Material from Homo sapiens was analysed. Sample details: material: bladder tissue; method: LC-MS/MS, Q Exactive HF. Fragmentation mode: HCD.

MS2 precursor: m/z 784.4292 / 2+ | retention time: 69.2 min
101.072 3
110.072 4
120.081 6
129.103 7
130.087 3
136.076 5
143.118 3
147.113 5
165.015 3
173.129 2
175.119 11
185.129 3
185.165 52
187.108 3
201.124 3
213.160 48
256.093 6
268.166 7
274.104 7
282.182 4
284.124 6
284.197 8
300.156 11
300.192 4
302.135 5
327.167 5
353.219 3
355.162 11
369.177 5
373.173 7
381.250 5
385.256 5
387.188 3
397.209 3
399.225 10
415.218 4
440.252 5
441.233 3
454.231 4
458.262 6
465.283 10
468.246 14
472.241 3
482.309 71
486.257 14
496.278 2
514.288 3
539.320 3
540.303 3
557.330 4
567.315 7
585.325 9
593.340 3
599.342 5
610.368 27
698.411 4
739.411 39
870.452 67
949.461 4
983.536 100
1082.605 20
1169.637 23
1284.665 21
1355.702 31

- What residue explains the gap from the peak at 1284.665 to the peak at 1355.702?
  Difference 71.037, in line with alanine (A) (residue mass 71.037).

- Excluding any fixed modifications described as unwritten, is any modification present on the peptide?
  No, nothing to report.

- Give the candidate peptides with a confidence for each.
  VLADSVLMEQPPLR 99%

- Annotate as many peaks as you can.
  101.072 [imm(Q)] | 175.119 [y1] | 185.129 [internal-LA] | 185.165 [a2] | 187.108 [internal-SV] | 213.160 [b2] | 256.093 [internal-ADS-H2O] | 274.104 [internal-ADS] | 282.182 [internal-SVL-H2O] | 284.124 [internal-DSV-H2O] | 284.197 [b3] | 300.156 [internal-LAD] | 300.192 [internal-SVL] | 302.135 [internal-DSV] | 355.162 [internal-EQP] | 373.173 [internal-ADSV] | 385.256 [y3] | 387.188 [internal-LADS] | 399.225 [b4] | 415.218 [internal-DSVL] | 458.262 [a5] | 465.283 [y4-NH3] | 468.246 [b5-H2O] | 482.309 [y4] | 486.257 [b5] | 557.330 [a6] | 567.315 [b6-H2O] | 585.325 [b6] | 593.340 [y5-NH3] | 610.368 [y5] | 698.411 [b7] | 739.411 [y6] | 870.452 [y7] | 983.536 [y8] | 1082.605 [y9] | 1169.637 [y10] | 1284.665 [y11] | 1355.702 [y12]

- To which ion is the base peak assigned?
  The identity of the m/z 983.536 peak is y8: the last 8 residues (LMEQPPLR), charge 1+.